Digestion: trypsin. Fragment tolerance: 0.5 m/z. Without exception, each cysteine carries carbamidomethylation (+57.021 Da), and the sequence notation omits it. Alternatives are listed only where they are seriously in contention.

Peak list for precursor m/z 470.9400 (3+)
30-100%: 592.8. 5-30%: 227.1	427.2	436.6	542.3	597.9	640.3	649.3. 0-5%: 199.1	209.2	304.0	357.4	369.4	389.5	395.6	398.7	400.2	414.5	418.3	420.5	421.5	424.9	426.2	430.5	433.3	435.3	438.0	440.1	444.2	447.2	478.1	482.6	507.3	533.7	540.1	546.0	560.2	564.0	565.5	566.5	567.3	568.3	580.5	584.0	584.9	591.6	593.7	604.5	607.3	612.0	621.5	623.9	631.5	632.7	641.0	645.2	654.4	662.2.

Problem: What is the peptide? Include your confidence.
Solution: ILTQRPAALGQDK, probability 99%

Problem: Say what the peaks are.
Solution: a2 at 199.1 | b2 at 227.1 | y12-H2O³⁺ at 427.2 | y4 at 447.2 | y9²⁺ at 478.1 | y11-H2O²⁺ at 584.0 | y11²⁺ at 592.8 | y12-H2O²⁺ at 640.3 | y12²⁺ at 649.3